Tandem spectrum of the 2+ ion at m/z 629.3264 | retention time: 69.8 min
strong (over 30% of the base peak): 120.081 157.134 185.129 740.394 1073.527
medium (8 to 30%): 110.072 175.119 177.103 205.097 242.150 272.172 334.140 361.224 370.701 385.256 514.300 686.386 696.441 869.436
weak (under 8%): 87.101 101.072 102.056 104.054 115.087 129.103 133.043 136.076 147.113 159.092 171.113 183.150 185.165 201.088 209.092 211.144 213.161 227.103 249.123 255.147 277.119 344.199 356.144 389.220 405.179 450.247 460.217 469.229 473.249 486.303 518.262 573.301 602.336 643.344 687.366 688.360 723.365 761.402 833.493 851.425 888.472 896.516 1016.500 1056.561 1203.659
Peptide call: ALGFEPEELPR (very high)
Chemical formula: C57H88N14O18; Matched intensity: 75%; Protein match: Glutamate synthase (NADPH) small subunit (Pden_0490, A1AZA8); Species: Paracoccus denitrificans; Residues the ladder does not order: A1-L2
Labelled peaks:
- imm E, 102.06
- imm F, 120.08
- a2+, 157.13
- internal LG, 171.11
- y1+, 175.12
- internal GF-CO, 177.10
- internal LP-CO, 183.15
- b2+, 185.13
- internal GF, 205.10
- internal EP-H2O, 209.09
- internal LP, 211.14
- internal EP, 227.10
- b3+, 242.15
- internal FE-CO, 249.12
- y2-NH3+, 255.15
- y2+, 272.17
- internal FE, 277.12
- internal GFE, 334.14
- internal EPE, 356.14
- a4+, 361.22
- y6++, 370.70
- y3+, 385.26
- b4+, 389.22
- internal PEEL, 469.23
- y4+, 514.30
- b5+, 518.26
- y5+, 643.34
- y6-NH3+, 723.37
- y6+, 740.39
- y7-H2O+, 851.43
- y7+, 869.44
- y8+, 1016.50
- y9+, 1073.53

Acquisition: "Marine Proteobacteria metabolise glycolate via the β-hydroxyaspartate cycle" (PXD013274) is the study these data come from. The biological source of the sample is Paracoccus denitrificans PD1222. Recorded for this sample: strain: PD1222; material: cells; time: mid-exponential phase; extract: SDS lysate, tryptic peptides (SP3). The digesting enzyme was trypsin. The instrument in this experiment was Q Exactive.